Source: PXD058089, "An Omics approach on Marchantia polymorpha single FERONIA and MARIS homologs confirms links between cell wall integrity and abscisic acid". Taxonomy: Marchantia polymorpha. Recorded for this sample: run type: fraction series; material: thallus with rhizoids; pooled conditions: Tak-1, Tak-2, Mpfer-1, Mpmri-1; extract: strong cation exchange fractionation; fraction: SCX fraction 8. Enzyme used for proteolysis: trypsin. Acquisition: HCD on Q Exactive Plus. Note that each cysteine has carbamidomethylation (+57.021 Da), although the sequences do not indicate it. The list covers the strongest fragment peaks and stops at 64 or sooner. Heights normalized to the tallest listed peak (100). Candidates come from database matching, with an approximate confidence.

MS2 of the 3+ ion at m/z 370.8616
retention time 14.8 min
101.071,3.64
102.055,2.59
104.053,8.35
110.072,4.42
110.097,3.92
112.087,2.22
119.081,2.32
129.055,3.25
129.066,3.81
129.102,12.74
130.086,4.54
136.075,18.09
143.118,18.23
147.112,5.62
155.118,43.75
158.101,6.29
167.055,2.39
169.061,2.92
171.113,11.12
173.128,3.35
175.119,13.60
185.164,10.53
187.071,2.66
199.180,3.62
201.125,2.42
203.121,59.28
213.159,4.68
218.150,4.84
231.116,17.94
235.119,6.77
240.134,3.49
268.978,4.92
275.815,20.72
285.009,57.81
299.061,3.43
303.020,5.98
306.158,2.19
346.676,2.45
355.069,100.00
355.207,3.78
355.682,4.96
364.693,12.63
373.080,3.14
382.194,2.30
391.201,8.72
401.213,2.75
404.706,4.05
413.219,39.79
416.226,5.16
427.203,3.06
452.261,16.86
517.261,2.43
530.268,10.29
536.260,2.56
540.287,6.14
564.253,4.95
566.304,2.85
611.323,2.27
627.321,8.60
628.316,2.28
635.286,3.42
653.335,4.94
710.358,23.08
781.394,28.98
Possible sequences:
  VMVAGSNPHAK | 0.99
Chemical formula: C47H79N15O14S
Mass error: -2.0 ppm
Backbone bonds with an ion: 9 of 10
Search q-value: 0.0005
Species: Marchantia polymorpha
Measured neutral mass: 1109.563 Da
Annotated peaks:
- immonium M, 104.053
- immonium H, 110.072
- y1-H2O, 129.102
- y1-NH3, 130.086
- y1, 147.112
- y2-NH3, 201.125
- a2, 203.121
- y2, 218.150
- b2, 231.116
- int(PHA), 306.158
- y7-H2O++, 346.676
- y3, 355.207
- y7++, 355.682
- y8-H2O++, 382.194
- y8++, 391.201
- y4, 452.261
- y5, 566.304
- y6, 653.335
- y7, 710.358
- y8, 781.394